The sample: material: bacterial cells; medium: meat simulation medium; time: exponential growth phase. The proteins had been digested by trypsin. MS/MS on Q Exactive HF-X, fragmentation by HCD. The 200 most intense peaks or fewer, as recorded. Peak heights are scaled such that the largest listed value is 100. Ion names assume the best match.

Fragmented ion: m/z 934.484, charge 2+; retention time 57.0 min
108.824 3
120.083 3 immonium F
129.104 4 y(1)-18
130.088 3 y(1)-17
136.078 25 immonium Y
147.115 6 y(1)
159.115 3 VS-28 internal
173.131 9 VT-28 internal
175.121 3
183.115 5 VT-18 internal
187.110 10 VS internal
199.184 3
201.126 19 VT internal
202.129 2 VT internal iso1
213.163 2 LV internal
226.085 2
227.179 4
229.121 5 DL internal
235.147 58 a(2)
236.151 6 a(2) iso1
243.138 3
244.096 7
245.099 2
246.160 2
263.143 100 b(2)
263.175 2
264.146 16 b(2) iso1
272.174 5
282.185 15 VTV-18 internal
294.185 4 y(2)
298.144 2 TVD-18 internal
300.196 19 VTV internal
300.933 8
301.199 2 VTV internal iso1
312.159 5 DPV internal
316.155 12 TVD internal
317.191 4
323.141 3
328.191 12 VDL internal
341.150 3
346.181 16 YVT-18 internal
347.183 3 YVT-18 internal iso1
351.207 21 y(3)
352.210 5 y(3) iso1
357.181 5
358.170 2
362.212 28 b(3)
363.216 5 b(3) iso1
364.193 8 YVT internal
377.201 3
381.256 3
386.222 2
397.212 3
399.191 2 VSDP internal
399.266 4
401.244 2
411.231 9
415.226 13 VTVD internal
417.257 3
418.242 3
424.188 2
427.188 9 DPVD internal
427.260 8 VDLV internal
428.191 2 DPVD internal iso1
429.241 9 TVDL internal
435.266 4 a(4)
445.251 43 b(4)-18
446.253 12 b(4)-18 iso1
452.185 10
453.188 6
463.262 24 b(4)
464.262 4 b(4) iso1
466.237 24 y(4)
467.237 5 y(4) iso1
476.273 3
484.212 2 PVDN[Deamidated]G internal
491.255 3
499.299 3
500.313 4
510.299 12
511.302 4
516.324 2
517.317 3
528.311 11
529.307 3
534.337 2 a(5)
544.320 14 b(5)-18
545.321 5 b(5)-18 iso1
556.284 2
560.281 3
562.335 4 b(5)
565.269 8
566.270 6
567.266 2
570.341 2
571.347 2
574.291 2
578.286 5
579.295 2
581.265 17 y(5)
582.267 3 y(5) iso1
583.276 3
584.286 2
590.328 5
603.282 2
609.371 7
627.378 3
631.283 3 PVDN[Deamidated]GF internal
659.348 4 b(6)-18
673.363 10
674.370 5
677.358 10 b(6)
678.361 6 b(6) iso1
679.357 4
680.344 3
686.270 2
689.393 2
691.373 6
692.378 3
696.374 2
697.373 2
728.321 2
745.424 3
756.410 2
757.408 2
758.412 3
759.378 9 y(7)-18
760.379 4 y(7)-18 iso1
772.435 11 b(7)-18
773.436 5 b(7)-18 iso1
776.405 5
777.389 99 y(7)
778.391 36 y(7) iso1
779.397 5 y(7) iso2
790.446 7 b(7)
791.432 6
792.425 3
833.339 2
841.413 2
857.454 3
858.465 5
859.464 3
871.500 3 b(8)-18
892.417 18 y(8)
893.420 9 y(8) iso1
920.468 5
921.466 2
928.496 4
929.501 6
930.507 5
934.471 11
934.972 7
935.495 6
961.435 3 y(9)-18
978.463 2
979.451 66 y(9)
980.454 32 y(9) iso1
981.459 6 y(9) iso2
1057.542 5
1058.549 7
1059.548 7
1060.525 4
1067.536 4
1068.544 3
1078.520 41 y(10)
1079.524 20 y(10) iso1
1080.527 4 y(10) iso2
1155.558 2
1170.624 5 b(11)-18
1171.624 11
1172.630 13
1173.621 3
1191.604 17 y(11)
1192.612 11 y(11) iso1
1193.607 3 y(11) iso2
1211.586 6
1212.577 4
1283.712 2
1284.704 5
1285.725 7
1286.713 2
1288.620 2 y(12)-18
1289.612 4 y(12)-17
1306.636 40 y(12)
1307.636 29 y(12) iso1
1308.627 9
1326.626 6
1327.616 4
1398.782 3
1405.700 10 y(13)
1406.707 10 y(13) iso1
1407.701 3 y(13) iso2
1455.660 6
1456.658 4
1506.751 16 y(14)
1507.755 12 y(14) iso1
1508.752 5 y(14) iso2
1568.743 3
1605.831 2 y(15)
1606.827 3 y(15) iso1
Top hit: VYVTVDLVSDPVDN[Deamidated]GFK (prob. 99%)
Chemical formula: C85H130N18O29
Share of listed intensity explained: 73%
Backbone bonds with an ion: 14 of 16
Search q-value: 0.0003
Neutral mass: 1866.953 Da
Residues whose order the peaks leave open: V1-Y2, P11-V12